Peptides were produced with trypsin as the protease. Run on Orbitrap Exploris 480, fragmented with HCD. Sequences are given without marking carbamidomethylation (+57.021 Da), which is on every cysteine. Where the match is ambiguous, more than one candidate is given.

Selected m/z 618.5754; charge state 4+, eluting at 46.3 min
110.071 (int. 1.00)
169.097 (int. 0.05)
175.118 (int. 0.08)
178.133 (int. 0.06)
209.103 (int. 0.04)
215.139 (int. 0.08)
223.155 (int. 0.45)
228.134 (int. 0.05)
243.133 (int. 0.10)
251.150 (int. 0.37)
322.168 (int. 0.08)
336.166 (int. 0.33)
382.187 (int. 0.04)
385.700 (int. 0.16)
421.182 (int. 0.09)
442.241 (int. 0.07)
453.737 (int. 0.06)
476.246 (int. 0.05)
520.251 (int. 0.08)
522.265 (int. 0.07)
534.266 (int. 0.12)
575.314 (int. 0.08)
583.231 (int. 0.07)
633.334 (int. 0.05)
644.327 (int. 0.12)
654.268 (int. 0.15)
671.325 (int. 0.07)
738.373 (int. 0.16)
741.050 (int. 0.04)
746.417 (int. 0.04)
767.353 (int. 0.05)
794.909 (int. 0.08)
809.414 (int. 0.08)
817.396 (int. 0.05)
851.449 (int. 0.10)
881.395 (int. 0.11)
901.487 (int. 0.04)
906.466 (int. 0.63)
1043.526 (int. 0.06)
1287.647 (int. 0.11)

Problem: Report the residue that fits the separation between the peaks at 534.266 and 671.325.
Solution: Measured gap 137.059 versus residue mass 137.059: a match to histidine (H).

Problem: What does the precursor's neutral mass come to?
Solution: 2470.272 Da; that is (m/z − 1.00728) times 4.

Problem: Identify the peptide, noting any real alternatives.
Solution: HIPDAHVIISTPFHPAYVTAER - 99%

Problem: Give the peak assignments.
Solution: {"175.118": "y1 +R", "476.246": "y4 +TAE", "575.314": "y5 +V", "738.373": "y6 +Y", "809.414": "y7 +A", "906.466": "y8 +P", "453.737": "y8²⁺", "1043.526": "y9 +H", "522.265": "y9²⁺", "1287.647": "y11 +PF", "644.327": "y11²⁺", "794.909": "y14²⁺ +IST", "851.449": "y15²⁺ +I", "741.050": "y20³⁺", "251.150": "b2 +HI", "534.266": "b5 +PDA", "671.325": "b6 +H", "336.166": "b6²⁺", "385.700": "b7²⁺ +V", "442.241": "b8²⁺ +I", "223.155": "a2", "169.097": "internal PA", "209.103": "internal AH", "382.187": "internal PFH", "421.182": "internal PDAH", "520.251": "internal PDAHV", "633.334": "internal PDAHVI", "110.071": "Imm-H"}
Looks chimeric with: ELINLATM(ox)CR/2 at m/z 618.81, with b2 243.133, y4 583.231, y5 654.268, y6 767.353, y7 881.395